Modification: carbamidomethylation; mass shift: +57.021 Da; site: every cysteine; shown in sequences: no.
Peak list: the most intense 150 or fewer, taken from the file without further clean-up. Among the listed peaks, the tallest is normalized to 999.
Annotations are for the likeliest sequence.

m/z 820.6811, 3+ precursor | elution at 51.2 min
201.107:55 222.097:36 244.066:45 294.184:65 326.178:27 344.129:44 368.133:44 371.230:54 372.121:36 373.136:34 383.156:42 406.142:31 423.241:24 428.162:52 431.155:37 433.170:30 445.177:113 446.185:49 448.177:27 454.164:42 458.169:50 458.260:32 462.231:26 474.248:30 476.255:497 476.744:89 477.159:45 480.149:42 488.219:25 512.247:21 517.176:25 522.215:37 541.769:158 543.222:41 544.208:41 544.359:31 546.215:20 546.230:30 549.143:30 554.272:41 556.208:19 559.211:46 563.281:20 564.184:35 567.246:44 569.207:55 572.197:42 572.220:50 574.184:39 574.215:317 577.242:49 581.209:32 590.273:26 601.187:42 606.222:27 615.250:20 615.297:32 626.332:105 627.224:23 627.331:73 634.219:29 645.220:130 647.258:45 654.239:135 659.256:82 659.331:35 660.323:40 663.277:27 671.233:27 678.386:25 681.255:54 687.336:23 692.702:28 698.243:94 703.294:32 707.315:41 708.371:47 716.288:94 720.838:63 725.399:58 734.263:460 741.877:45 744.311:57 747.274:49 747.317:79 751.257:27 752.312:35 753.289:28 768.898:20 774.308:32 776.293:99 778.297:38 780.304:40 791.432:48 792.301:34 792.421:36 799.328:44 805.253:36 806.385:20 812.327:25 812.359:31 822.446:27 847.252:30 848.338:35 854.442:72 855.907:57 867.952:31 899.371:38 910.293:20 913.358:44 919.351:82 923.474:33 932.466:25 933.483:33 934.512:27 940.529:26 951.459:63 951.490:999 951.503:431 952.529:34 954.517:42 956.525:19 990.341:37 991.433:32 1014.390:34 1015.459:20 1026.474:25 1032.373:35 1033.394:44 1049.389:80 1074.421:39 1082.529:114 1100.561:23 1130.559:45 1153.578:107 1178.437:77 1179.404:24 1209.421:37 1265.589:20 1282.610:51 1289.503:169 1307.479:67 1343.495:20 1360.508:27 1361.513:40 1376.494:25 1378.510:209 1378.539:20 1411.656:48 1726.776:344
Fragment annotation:
294.184  y2 +FK
626.332  y5 +FGQ
725.399  y6 +V
854.442  y7 +E
951.490  y8 +P
476.255  y8++
1082.529  y9 +M
541.769  y9++
1153.578  y10 +A
1282.610  y11 +E
1411.656  y12 +E
1726.776  y15 +PSM
734.263  b7
1049.389  b10 +PSM
1178.437  b11 +E
1307.479  b12 +E
1378.510  b13 +A
462.231  y4-NH3
708.371  y6-NH3
933.483  y8-H2O
1265.589  y11-NH3
372.121  b3-H2O
645.220  b6-H2O
1360.508  b13-H2O
445.177  internal PSME
574.215  internal PSMEE
627.331  y5 isotope
1361.513  b13-H2O isotope
Top hit: EEMGDTAPSMEEAMPEVFGQFK
Certainty: probable, 90%
PTMs: none | Chemical formula: C105H158N24O38S3 | Precursor mass error: -4.7 ppm | Backbone bonds with an ion: 10 of 21 | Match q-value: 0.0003 | Species: Caulobacter vibrioides | Precursor neutral mass: 2459.021 Da

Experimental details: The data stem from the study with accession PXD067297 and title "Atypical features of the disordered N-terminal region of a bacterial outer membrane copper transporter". The sample was obtained from Caulobacter vibrioides NA1000. Sample conditions: strain: NA1000; medium: PYE. Digested with trypsin. Acquisition was done on timsTOF Pro.